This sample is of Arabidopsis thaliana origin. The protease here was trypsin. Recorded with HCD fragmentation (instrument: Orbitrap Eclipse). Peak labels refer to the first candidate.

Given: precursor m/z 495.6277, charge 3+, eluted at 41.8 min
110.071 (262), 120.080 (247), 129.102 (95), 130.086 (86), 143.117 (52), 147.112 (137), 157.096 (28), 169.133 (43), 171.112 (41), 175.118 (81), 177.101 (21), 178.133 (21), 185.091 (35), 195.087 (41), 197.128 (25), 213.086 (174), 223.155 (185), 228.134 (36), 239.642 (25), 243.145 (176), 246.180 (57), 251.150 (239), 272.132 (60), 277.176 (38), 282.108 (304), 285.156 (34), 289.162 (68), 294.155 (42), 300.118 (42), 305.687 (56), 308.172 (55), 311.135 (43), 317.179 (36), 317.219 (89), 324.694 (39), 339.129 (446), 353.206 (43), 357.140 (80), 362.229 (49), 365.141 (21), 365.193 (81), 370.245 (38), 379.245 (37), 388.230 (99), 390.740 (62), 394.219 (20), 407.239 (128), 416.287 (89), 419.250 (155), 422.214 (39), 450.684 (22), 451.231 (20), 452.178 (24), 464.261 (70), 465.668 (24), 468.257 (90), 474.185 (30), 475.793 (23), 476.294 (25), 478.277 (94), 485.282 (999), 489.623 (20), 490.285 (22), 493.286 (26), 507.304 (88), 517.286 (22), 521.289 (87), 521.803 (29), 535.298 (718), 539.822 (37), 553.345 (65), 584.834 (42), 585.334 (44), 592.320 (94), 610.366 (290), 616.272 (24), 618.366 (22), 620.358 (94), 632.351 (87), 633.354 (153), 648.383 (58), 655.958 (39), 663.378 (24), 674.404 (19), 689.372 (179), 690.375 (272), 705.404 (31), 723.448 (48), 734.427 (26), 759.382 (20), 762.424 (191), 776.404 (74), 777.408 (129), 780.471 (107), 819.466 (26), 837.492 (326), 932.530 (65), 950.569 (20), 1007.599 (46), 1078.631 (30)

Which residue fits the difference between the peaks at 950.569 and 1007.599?
Spacing 57.030 -> glycine (G), residue mass 57.021.

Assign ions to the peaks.
y1 at 147.112; y2 at 246.180; y3 at 317.219; y4 at 416.287; y5 at 553.345; y5²⁺ at 277.176; y6 at 610.366; y6²⁺ at 305.687; y7 at 723.448; y7²⁺ at 362.229; y8 at 780.471; y8²⁺ at 390.740; y9 at 837.492; y9²⁺ at 419.250; y10 at 950.569; y10²⁺ at 475.793; y11 at 1007.599; y12 at 1078.631; y12²⁺ at 539.822; y15²⁺ at 674.404; b2 at 251.150; b3 at 308.172; b4 at 407.239; b5 at 478.277; b5²⁺ at 239.642; b6 at 535.298; b7 at 648.383; b7²⁺ at 324.694; b8 at 705.404; b8²⁺ at 353.206; b9 at 762.424; b11 at 932.530; b13²⁺ at 584.834; y1-H2O at 129.102; y1-NH3 at 130.086; b6-H2O at 517.286; a2 at 223.155; a4 at 379.245; a6 at 507.304; a9 at 734.427; precursor-H2O³⁺ at 489.623; internal LG-CO at 143.117; internal GV at 157.096; internal LG at 171.112; internal GH at 195.087; internal GVA at 228.134; internal GVAG at 285.156; internal GHV at 294.155; internal GLGH at 365.193; imm. H at 110.071; y10²⁺ isotope at 476.294; b13²⁺ isotope at 585.334

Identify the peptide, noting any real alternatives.
1. HLGVAGLGGLGHVAVK	0.99

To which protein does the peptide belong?
Probable cinnamyl alcohol dehydrogenase 9 (CAD9, P42734), residues 186 to 201.

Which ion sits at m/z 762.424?
The ion observed at m/z 762.424 is b9. It represents the first 9 residues (HLGVAGLGG), charge 1+.